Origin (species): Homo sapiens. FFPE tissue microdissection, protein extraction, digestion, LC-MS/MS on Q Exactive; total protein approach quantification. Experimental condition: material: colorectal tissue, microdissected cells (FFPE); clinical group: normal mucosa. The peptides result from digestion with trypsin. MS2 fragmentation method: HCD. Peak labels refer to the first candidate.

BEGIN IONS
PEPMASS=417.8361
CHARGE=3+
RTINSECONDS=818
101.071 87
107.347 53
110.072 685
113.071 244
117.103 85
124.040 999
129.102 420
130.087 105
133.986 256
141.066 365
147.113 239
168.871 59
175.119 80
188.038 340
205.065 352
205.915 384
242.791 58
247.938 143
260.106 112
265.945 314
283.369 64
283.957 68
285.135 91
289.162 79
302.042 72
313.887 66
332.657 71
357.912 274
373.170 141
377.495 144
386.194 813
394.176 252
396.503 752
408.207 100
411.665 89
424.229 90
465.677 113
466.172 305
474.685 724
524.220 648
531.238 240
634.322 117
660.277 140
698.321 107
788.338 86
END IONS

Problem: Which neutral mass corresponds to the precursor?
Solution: 1250.486 Da, which is the difference m/z − 1.00728 multiplied by 3.

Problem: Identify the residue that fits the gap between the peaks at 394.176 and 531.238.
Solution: Here the gap is 137.062, a match for histidine (H) with its residue mass of 137.059.

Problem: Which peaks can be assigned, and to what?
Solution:
147.11  y(1)
394.18  y(3)
531.24  y(4)
660.28  y(5)
788.34  y(6)
474.69  y(7)++
524.22  y(8)++
205.07  b(2)
129.10  y(1)-H2O
130.09  y(1)-NH3
466.17  y(7)-NH3++
141.07  b(2)-CH4SO
396.50  p-CH4SO+++
101.07  immonium Q
110.07  immonium H

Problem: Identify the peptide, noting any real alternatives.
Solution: GM[Oxidation]VC[Carbamidomethyl]QEHSC[Carbamidomethyl]K
How sure: 99%